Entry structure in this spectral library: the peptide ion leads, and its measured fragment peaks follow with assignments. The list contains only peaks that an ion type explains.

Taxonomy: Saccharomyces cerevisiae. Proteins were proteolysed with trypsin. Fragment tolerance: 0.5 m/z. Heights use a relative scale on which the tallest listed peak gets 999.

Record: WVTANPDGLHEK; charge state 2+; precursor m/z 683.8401
• 258.20/654 (a2)
• 269.17/88 (b2-17)
• 276.20/58 (y2)
• 286.20/426 (b2)
• 369.23/76 (b3-18)
• 370.22/81 (b3-17)
• 387.24/181 (b3)
• 388.25/48 (b3 isotope)
• 395.24/56 (y3-18)
• 413.25/452 (y3)
• 440.27/237 (b4-18)
• 441.25/95 (b4-18 isotope)
• 455.27/53 (y8^2)
• 458.28/46 (b4)
• 526.34/45 (y4)
• 544.32/68 (a5)
• 555.29/156 (b5-17)
• 572.32/378 (b5)
• 573.33/46 (b5 isotope)
• 583.36/366 (y5)
• 584.36/168 (y5 isotope)
• 590.84/212 (y11^2)
• 674.87/308 (p-18^2)
• 681.38/104 (y6-17)
• 698.38/221 (y6)
• 777.43/68 (y7-18)
• 795.44/999 (y7)
• 796.44/602 (y7 isotope)
• 891.46/83 (y8-18)
• 909.48/464 (y8)
• 910.47/71 (y8 isotope)
• 980.53/177 (y9)
• 981.50/70 (y9 isotope)
• 1081.57/673 (y10)
• 1082.57/324 (y10 isotope)
Conf.: secure

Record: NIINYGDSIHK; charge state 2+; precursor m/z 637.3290
• 200.18/372 (a2)
• 228.18/218 (b2)
• 341.26/428 (b3)
• 379.28/100 (y3-18)
• 410.27/105 (y7^2)
• 437.25/94 (b4-18)
• 455.30/202 (b4)
• 484.33/228 (y4)
• 485.33/81 (y4 isotope)
• 523.81/489 (y9^2)
• 580.35/488 (y10^2)
• 599.36/197 (y5)
• 618.36/295 (b5)
• 619.36/86 (b5 isotope)
• 656.37/823 (y6)
• 790.42/81 (b7)
• 819.44/568 (y7)
• 820.45/280 (y7 isotope)
• 916.47/74 (y8-17)
• 933.47/282 (y8)
• 1028.54/91 (y9-18)
• 1046.57/999 (y9)
• 1047.58/727 (y9 isotope)
Conf.: secure

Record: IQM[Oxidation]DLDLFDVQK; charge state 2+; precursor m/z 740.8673
• 242.19/209 (b2)
• 258.19/303 (y2-17)
• 275.21/651 (y2)
• 374.14/180 (y3)
• 389.23/636 (b3)
• 487.22/330 (b4-17)
• 489.31/860 (y4)
• 490.31/292 (y4 isotope)
• 504.25/583 (b4)
• 599.40/186 (b5-18)
• 617.34/445 (b5)
• 620.34/395 (y10^2)
• 636.37/660 (y5)
• 637.32/218 (y5 isotope)
• 684.37/999 (y11^2)
• 715.31/212 (b6-17)
• 731.97/309 (p-18^2)
• 749.46/348 (y6)
• 845.44/248 (b7)
• 864.49/616 (y7)
• 865.49/383 (y7 isotope)
• 977.58/433 (y8)
Conf.: secure